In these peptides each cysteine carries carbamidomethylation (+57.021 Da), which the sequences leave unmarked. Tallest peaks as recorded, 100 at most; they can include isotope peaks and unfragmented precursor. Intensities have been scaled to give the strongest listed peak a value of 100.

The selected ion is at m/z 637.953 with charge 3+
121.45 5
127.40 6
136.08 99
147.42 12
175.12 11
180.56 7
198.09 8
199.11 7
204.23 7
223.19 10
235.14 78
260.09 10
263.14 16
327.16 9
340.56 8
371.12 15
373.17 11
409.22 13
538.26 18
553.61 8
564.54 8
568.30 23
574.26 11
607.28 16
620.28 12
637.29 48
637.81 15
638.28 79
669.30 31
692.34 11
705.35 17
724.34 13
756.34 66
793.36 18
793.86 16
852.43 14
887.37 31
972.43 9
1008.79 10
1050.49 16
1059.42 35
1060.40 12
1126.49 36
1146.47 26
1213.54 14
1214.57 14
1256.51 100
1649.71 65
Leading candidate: VYSDGIYDM(+15.99)FHQGHAR - 0.90
PTMs: oxidation on M9
Monoisotopic mass: 1910.8370 Da
Intensity explained: 34%
Cleavages seen: 6 of 15
Observed mass: 1910.837 Da
Order not shown by the fragments: V1-Y2, S3-D4, G5-M9, Q12-A15
Fragment matches: immonium Y (136.08), y1 (175.12), a2 (235.14), int. SDG (260.09), b2 (263.14), int. SDGI (373.17), y5 (568.30), y12-CH4SO(2+) (692.34), y6 (705.35), y12(2+) (724.34), y7 (852.43), y9-CH4SO (1050.49), y14 (1649.71)

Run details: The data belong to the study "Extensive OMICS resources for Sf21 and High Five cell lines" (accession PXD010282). Species listed for the study: Spodoptera frugiperda and Trichoplusia ni. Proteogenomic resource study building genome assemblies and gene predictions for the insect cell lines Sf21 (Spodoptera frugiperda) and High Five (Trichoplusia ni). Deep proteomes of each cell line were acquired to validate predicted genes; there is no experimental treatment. Experimental condition: strain: High Five; material: cells; extract: tryptic peptides, high pH reversed-phase prefractionated; method: MaxQuant Andromeda peak list, HCD FTMS. Digestion of the proteins employed trypsin. Fragment peaks have been charge-reduced to 1+ wherever their charge could be determined.